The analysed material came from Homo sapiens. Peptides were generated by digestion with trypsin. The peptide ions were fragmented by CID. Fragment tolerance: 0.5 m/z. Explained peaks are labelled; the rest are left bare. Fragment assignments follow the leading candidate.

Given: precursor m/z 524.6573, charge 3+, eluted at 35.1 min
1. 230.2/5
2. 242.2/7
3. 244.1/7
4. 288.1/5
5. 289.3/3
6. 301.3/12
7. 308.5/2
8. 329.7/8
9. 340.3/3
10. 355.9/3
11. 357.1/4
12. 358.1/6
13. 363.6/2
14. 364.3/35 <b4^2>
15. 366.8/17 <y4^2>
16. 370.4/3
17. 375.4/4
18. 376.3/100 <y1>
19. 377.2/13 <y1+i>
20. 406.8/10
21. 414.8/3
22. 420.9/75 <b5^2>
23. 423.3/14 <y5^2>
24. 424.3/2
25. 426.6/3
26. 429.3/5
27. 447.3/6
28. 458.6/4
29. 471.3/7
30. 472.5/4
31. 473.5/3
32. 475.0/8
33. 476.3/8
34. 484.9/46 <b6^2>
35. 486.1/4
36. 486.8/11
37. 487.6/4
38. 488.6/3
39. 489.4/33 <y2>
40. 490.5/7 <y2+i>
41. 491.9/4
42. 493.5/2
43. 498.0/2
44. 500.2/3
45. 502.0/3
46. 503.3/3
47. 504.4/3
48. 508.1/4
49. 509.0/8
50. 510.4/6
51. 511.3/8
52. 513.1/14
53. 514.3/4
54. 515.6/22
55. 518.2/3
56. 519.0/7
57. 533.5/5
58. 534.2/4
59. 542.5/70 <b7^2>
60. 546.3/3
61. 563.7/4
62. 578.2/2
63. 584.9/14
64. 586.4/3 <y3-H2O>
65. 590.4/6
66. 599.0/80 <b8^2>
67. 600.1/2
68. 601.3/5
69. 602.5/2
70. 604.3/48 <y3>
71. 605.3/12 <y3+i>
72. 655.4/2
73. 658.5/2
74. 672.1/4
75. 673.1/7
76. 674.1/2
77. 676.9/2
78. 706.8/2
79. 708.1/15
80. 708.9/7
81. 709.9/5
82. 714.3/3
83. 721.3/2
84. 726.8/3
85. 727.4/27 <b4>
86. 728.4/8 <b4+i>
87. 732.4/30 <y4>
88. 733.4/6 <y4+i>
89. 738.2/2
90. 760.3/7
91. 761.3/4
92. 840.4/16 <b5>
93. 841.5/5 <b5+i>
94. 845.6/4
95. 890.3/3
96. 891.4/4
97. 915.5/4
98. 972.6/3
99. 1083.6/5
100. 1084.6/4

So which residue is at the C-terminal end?
Lysine (K)

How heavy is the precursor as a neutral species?
In daltons, 1570.950, from (m/z − 1.00728) × 3.

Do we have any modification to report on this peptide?
Yes. Mods: a TMT 6/10/11-plex tag on the N-terminus and a TMT 6/10/11-plex tag on K9.

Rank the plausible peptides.
[TMT6plex]-LQQQLQDIK[TMT6plex] 99%

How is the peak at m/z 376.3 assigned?
That's y1 at m/z 376.3, in other words the last residue (K), charge 1+.

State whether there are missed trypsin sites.
None.